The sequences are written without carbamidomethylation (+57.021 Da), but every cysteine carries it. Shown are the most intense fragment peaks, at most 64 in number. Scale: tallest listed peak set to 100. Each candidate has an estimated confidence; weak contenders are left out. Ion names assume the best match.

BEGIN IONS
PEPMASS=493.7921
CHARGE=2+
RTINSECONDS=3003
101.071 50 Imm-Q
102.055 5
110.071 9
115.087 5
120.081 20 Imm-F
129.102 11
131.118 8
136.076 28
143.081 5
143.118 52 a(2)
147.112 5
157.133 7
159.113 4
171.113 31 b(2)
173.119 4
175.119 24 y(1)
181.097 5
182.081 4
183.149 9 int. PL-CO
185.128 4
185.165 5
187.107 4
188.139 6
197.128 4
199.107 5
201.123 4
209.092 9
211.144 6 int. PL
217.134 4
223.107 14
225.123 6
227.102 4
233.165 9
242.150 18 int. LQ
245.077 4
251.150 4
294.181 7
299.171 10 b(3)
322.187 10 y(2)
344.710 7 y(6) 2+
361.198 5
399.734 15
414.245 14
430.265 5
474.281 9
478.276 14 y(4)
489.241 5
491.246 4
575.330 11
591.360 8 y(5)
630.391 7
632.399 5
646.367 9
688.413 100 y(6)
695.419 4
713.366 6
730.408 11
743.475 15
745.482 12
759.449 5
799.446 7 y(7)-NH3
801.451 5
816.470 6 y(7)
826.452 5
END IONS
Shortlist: {"GLQPLGVFR": "very high"}
Theoretical neutral mass: 985.5709 Da
Precursor error: -1.3 ppm
Explained intensity: 52%
Backbone bonds with an ion: 6 of 8
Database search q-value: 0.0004
Measured neutral mass: 985.570 Da
Order taken from the database: G1-L2, G6-V7

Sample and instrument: The enzyme used for digestion was trypsin. Precursors were fragmented using HCD; instrument: Orbitrap Fusion.